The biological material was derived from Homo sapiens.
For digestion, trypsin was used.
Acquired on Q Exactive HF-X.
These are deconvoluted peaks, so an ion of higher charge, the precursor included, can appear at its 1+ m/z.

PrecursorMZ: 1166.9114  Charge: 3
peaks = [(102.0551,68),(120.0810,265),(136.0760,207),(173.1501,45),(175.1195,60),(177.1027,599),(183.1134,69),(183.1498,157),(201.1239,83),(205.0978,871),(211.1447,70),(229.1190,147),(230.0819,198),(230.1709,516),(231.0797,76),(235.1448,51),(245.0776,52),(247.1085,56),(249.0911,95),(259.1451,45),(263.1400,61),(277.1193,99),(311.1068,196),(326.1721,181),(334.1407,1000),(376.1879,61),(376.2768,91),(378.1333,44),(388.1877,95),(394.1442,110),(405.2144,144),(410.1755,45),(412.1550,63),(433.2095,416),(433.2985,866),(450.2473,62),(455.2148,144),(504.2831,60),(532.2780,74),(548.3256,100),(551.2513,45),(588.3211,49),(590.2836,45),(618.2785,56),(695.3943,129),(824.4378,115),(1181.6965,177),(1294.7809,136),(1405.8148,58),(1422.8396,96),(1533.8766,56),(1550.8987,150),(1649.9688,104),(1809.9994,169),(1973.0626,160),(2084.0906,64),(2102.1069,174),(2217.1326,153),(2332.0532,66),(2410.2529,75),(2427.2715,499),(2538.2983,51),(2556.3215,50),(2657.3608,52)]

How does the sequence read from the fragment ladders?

Precursor: m/z 1166.9114; charge: 3+; neutral mass: 3497.712 Da.

From the C-terminus, the y series, with water plus one proton (19.018) as its origin:
y1 376.2768: +357.2590 = K(+229.16)
y2 433.2985: +57.0217 = G
y3 548.3256: +115.0271 = D
y4 695.3943: +147.0687 = F
y5 824.4378: +129.0435 = E
y6 1181.6965: +357.2587 = K(+229.16)
y7 1294.7809: +113.0844 = L/I
y8 1422.8396: +128.0587 = Q
y9 1550.8987: +128.0591 = Q
y10 1649.9688: +99.0701 = V
y11 1809.9994: +160.0306 = C(+57.02)
y12 1973.0626: +163.0632 = Y
y13 2102.1069: +129.0443 = E
y14 2217.1326: +115.0257 = D
y16 2427.2715: +210.1389 = possibly L/I + P (order not shown)
y17 2556.3215: +129.0500 = E
y18 2657.3608: +101.0393 = T
Remaining mass between the last y ion and MH+: 841.36 = residues not identified by this step

The b-ion series, read from the N-terminus, with a start of 1.007 (one proton):
b2 205.0978: +204.0905 = possibly F + G (order not shown)
b3 334.1407: +129.0429 = E
b4 433.2095: +99.0688 = V
b5 532.2780: +99.0685 = V

The complement of y 2657.3608 lies 310.09 from b 532.2780: possibly M(+15.99) + Y (order not shown)

Reading, N- to C-terminus: (204.0905 Da)EVV(310.09 Da)TE(210.1389 Da)DEYC(cam)VQQLK(tmt)EFDGK(tmt) (unresolved stretches are given as masses). Each L may be isoleucine.

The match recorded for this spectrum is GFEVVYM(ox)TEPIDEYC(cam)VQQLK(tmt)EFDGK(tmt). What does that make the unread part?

204.0905: GF, 204.090 by calculation
310.09: YM(ox), 310.099 by calculation
210.1389: PI, 210.137 by calculation
The whole peptide comes to 3497.714 Da, against 3497.712 measured.

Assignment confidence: 0.98
Fragment assignments:
376.28: y1
433.30: y2
548.33: y3
695.39: y4
824.44: y5
1181.70: y6
1294.78: y7
1422.84: y8
1550.90: y9
1649.97: y10
1810.00: y11
1973.06: y12
2102.11: y13
2217.13: y14
2427.27: y16
2556.32: y17
2657.36: y18
205.10: b2
334.14: b3
433.21: b4
532.28: b5
1405.81: y8-NH3
1533.88: y9-NH3
2084.09: y13-H2O
2410.25: y16-NH3
2538.30: y17-H2O
177.10: a2
405.21: a4
504.28: a5
183.15: internal-PI-CO
201.12: internal-EV-CO
211.14: internal-PI
229.12: internal-EV
231.08: internal-M(ox)T-H2O
235.14: internal-VY-CO
245.08: internal-DE
249.09: internal-M(ox)T
263.14: internal-VY
277.12: internal-FE
311.11: internal-YM(ox)
326.17: internal-PID
376.19: internal-FEV
378.13: internal-M(ox)TE
394.14: internal-YM(ox)T-H2O
410.18: internal-VYM(ox)
412.16: internal-YM(ox)T
455.21: internal-EPID
618.28: internal-PIDEY
102.06: imm. E
120.08: imm. F
136.08: imm. Y
230.17: cleaved tag